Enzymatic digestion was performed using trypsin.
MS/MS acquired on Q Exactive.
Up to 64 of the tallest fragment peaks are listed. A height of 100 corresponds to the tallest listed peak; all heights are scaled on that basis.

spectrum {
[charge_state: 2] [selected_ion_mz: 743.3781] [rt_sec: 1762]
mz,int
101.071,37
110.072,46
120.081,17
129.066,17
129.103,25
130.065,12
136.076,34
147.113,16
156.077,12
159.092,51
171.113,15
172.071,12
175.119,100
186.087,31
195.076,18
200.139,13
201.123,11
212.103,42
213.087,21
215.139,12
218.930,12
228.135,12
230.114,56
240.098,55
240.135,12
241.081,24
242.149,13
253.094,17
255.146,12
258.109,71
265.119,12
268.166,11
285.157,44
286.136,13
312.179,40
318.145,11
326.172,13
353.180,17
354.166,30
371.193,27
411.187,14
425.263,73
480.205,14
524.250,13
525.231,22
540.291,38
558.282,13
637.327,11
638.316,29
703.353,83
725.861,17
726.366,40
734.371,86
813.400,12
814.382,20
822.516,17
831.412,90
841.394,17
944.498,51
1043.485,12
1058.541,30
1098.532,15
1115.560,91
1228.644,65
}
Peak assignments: 175.119 -> y1+, 312.179 -> y2+, 425.263 -> y3+, 540.291 -> y4+, 703.353 -> y5+, 831.412 -> y6+, 944.498 -> y7+, 1058.541 -> y8+, 1115.560 -> y9+, 558.282 -> y9++, 1228.644 -> y10+, 258.109 -> b2+, 371.193 -> b3+, 813.400 -> y6-H2O+, 814.382 -> y6-NH3+, 1098.532 -> y9-NH3+, 240.098 -> b2-H2O+, 241.081 -> b2-NH3+, 353.180 -> b3-H2O+, 354.166 -> b3-NH3+, 411.187 -> b4-NH3+, 524.250 -> b5-H2O+, 525.231 -> b5-NH3+, 637.327 -> b6-H2O+, 638.316 -> b6-NH3+, 1043.485 -> b9-H2O+, 101.071 -> a1+, 230.114 -> a2+, 734.371 -> precursor-H2O++, 171.113 -> internal-LG, 172.071 -> internal-GN, 200.139 -> internal-NL-CO, 228.135 -> internal-NL, 242.149 -> internal-LQ, 285.157 -> internal-LGN, 110.072 -> immonium H, 136.076 -> immonium Y
Top hit: QELGNLQYDLHR
Estimated probability: 99%
Molecular formula: C64H100N20O21; Theoretical neutral mass: 1484.7372 Da; Share of listed intensity explained: 74%; Bonds covered: 10 of 11; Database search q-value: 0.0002